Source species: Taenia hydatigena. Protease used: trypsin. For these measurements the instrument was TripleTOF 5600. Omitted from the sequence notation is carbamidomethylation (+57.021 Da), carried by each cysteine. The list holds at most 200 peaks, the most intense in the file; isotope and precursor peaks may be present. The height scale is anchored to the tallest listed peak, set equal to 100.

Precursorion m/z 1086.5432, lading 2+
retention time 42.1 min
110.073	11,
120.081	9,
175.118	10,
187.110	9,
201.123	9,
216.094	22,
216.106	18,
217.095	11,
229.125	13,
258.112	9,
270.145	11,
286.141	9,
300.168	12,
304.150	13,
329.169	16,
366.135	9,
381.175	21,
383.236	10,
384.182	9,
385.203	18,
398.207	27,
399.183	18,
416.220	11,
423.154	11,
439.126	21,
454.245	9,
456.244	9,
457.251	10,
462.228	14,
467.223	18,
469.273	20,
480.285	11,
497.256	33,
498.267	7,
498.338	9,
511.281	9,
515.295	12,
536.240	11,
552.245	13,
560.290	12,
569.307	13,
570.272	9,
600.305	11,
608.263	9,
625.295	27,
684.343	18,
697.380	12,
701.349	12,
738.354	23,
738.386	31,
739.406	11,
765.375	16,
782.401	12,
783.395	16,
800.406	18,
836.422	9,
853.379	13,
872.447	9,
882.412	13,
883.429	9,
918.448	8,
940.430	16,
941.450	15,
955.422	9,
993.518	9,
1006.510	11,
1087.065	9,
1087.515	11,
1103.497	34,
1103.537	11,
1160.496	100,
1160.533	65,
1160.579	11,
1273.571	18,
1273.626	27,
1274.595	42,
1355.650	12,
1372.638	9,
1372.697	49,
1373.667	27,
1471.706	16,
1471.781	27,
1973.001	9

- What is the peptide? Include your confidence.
  TNLSVADVVLGYSDIASYER (almost certain)

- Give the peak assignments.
  175.118	y1
216.094	b2
286.141	VAD internal
398.207	b4-H2O
399.183	b4-NH3
416.220	b4
423.154	GYSD internal
467.223	y3
536.240	y4-H2O
608.263	y5-NH3
625.295	y5
701.349	b7
738.386	y6
782.401	b8-H2O
783.395	b8-NH3
800.406	b8
940.430	y8
1103.497	y9
1160.533	y10
1273.626	y11
1355.650	y12-NH3
1372.697	y12

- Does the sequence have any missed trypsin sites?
  None were missed.